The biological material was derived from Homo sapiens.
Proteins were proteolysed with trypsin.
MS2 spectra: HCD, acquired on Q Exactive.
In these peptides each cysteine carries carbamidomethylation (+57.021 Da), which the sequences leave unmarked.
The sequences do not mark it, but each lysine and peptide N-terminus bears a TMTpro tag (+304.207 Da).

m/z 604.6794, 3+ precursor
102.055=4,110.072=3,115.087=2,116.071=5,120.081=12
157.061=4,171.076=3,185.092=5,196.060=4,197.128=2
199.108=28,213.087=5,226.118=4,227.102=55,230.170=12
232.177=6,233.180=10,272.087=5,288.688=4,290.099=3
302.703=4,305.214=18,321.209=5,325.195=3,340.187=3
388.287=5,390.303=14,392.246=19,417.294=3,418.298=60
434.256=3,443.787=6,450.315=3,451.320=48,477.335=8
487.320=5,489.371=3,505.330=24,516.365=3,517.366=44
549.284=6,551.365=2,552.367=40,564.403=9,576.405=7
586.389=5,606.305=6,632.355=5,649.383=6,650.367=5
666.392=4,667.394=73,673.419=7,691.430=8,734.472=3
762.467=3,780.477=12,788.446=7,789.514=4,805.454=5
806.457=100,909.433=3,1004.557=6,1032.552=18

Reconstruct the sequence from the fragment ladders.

Precursor neutral mass is 1811.016 Da (m/z 604.6794, charge state 3+).

y-ion ladder, read starting at the C-terminus, from H2O plus a proton (19.018):
y1 451.320: +432.302 = K(+304.21)
y2 552.367: +101.047 = T
y3 667.394: +115.027 = tentatively D
y4 780.477: +113.083 = L/I
Gap from the last y ion to MH+: 1031.55 = unidentified residues

In the b series, reading runs from the N-terminus and begins at a proton (1.007):
b1 418.298: +417.291 = L/I with the terminal +304.21
b2 517.366: +99.068 = V
b4 691.430: +174.064 = tentatively S + S
b5 806.457: +115.027 = D
b7 1032.552: +226.095 = possibly E + P (order not shown)

Putting the steps together: LV[gap 174.064]D[gap 226.095]L[gap 115.027]TK. This is not a full sequence. L is written for L/I.

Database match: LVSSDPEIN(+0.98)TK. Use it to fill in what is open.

- SS: calculated 174.064, observed 174.064
- PE: calculated 226.095, observed 226.095
- N(+0.98): calculated 115.027, observed 115.027
The peptide's calculated mass is 1811.017 Da.

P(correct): 0.99
Assigned peaks: b5 = 806.457, y3 = 667.394, b1 = 418.298, internal-PE = 227.102, y1 = 451.320, b2 = 517.366, y2 = 552.367, internal-PE-CO = 199.108, intact tag = 305.214, b7 = 1032.552, a1 = 390.303, y4 = 780.477, b4 = 691.430, b5-H2O = 788.446, b4-H2O = 673.419, a3 = 576.405, a7 = 1004.557, y3-H2O = 649.383, internal-DP-CO = 185.092, b3-H2O = 586.389, internal-DP = 213.087, internal-SSD-H2O = 272.087, y3-NH3 = 650.367, E immonium = 102.055, a2 = 489.371, y3-H2O++ = 325.195, internal-PEI = 340.187, y4-H2O = 762.467, internal-SSD = 290.099